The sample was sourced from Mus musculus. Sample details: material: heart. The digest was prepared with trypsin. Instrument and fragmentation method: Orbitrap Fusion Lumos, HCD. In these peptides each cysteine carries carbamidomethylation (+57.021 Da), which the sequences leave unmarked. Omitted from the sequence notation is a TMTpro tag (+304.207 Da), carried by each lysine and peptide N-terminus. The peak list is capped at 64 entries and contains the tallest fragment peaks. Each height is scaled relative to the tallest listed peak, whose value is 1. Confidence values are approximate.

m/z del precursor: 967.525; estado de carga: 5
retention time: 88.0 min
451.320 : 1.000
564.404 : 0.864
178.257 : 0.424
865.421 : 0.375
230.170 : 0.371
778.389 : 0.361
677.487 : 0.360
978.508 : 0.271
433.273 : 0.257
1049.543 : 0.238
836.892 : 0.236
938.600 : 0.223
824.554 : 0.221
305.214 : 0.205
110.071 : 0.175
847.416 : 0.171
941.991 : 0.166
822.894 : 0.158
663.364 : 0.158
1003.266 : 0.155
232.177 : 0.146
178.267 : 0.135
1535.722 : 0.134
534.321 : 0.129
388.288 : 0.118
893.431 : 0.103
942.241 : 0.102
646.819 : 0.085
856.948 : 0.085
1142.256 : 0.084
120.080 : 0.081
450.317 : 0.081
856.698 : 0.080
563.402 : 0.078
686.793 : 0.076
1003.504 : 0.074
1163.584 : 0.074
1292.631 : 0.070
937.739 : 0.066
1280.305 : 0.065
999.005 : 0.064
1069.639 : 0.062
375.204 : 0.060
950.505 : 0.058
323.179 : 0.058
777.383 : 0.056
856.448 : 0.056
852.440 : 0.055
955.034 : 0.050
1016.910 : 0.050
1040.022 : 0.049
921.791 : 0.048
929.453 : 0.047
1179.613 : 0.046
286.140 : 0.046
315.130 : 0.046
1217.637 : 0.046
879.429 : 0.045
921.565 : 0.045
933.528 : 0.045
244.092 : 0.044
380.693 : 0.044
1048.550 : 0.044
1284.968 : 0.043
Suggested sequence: QTEDSLANEQDHLASKEEELKDVQNMNFLLK, firm
PTMs: only the fixed ones
Molecular formula: C185[13C]28H346N46[15N]8O69S
Calculated monoisotopic mass: 4832.5649 Da
Intensity explained: 66%
From protein: Kinectin (Ktn1, Q61595)
Residues: 621-651
Measured neutral mass: 4832.589 Da
Order not fixed by the main ion series: Q10-D11, A14-E19, L20-Q24
Ion assignments:
451.320 : 1.000 y1
564.404 : 0.864 y2
178.257 : 0.424 ?
865.421 : 0.375 b5
230.170 : 0.371 ?
778.389 : 0.361 b4
677.487 : 0.360 y3
978.508 : 0.271 b6
433.273 : 0.257 b1
1049.543 : 0.238 b7
836.892 : 0.236 b12++
938.600 : 0.223 y5
824.554 : 0.221 y4
305.214 : 0.205 intact tag
110.071 : 0.175 immonium H
847.416 : 0.171 b5-H2O
941.991 : 0.166 ?
822.894 : 0.158 ?
663.364 : 0.158 b3
1003.266 : 0.155 ?
232.177 : 0.146 ?
178.267 : 0.135 ?
1535.722 : 0.134 b11
534.321 : 0.129 b2
388.288 : 0.118 ?
893.431 : 0.103 b13++
942.241 : 0.102 ?
646.819 : 0.085 ?
856.948 : 0.085 ?
1142.256 : 0.084 ?
120.080 : 0.081 immonium F
450.317 : 0.081 ?
856.698 : 0.080 ?
563.402 : 0.078 ?
686.793 : 0.076 ?
1003.504 : 0.074 ?
1163.584 : 0.074 b8
1292.631 : 0.070 b9
937.739 : 0.066 ?
1280.305 : 0.065 ?
999.005 : 0.064 ?
1069.639 : 0.062 y6
375.204 : 0.060 int(NFL)
950.505 : 0.058 a6
323.179 : 0.058 ?
777.383 : 0.056 ?
856.448 : 0.056 ?
852.440 : 0.055 ?
955.034 : 0.050 ?
1016.910 : 0.050 y18+++
1040.022 : 0.049 ?
921.791 : 0.048 b19+++
929.453 : 0.047 ?
1179.613 : 0.046 b16-H2O++
286.140 : 0.046 ?
315.130 : 0.046 int(ANE)
1217.637 : 0.046 b24+++
879.429 : 0.045 ?
921.565 : 0.045 y5-NH3
933.528 : 0.045 ?
244.092 : 0.044 int(NE)
380.693 : 0.044 ?
1048.550 : 0.044 ?
1284.968 : 0.043 ?